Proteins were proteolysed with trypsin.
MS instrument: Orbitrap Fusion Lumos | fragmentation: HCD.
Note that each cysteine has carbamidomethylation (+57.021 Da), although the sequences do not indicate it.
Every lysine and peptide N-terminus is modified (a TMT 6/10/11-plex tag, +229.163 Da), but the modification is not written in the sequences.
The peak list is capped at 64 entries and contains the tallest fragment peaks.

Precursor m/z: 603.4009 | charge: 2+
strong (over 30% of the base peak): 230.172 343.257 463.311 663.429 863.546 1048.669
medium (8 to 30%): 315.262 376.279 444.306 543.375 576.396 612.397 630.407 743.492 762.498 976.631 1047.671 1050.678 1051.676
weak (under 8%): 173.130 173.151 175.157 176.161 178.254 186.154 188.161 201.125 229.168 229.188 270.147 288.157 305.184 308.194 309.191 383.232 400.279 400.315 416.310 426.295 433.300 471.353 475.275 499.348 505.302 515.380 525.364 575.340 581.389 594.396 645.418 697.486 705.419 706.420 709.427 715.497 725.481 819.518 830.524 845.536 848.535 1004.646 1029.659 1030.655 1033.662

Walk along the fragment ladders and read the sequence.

The precursor ion at m/z 603.4009 carries charge 2+, so its neutral mass is 1204.787 Da.

The y series goes from the C-terminus, and its starting value is water plus a proton (19.018):
y1 376.279: +357.261 = K(+229.16)
y2 463.311: +87.032 = S
y3 576.396: +113.085 = L/I
y4 663.429: +87.033 = S
y5 762.498: +99.069 = V
y6 863.546: +101.048 = T
Last y ion to MH+: 342.25 = L/I with the terminal +229.16

b series, N-terminal end first, starting from the mass of a proton (1.007):
b1 343.257: +342.250 = L/I with the terminal +229.16
b2 444.306: +101.049 = T
b3 543.375: +99.069 = V
b4 630.407: +87.032 = S
b5 743.492: +113.085 = L/I
b6 830.524: +87.032 = S
Spacing between the final b ion and MH+ minus water: 357.26 = K(+229.16)

The peptide that matches is ITVSISK, with a calculated mass of 1204.780 Da. The ladders do not distinguish L from I.

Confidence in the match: 99%
Peak annotations:
  173.13 internal TV-CO
  201.13 internal TV
  230.17 whole tag
  270.15 internal TVS-H2O
  288.16 internal TVS
  315.26 a1
  343.26 b1
  376.28 y1
  416.31 a2
  426.30 b2-H2O
  444.31 b2
  463.31 y2
  515.38 a3
  525.36 b3-H2O
  543.38 b3
  576.40 y3
  594.40 p-H2O++
  612.40 b4-H2O
  630.41 b4
  645.42 y4-H2O
  663.43 y4
  715.50 a5
  725.48 b5-H2O
  743.49 b5
  762.50 y5
  830.52 b6
  845.54 y6-H2O
  863.55 y6